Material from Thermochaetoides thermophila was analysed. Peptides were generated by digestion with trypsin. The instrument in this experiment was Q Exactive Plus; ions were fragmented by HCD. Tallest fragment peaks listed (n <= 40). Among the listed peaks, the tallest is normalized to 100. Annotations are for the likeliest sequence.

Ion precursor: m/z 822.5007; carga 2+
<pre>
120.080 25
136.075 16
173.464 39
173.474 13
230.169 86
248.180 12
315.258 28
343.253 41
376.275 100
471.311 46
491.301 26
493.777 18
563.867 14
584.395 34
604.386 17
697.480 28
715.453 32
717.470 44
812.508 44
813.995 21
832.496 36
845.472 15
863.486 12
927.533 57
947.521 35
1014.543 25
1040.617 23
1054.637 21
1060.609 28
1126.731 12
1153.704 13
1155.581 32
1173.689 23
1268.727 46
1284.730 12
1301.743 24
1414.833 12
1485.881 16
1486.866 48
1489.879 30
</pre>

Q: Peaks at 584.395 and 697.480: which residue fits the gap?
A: The peaks are 113.085 apart, matching leucine or isoleucine (L/I) with residue mass 113.084.

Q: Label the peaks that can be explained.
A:
  376.275 y1
  491.301 y2
  604.386 y3
  717.470 y4
  832.496 y5
  947.521 y6
  1060.609 y7
  1173.689 y8
  1301.743 y9
  343.253 b1
  471.311 b2
  584.395 b3
  697.480 b4
  812.508 b5
  927.533 b6
  1040.617 b7
  1153.704 b8
  1268.727 b9
  1284.730 y9-NH3
  315.258 a1
  813.995 prec-NH3++
  230.169 intact tag

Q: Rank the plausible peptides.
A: [TMT6plex]-IQLIDN[Deamidated]LLDK[TMT6plex], probability 99%

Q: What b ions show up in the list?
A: b1, b2, b3, b4, b5, b6, b7, b8 and b9.

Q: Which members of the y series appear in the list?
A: y1, y2, y3, y4, y5, y6, y7, y8 and y9.

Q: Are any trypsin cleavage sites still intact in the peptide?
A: Zero missed sites.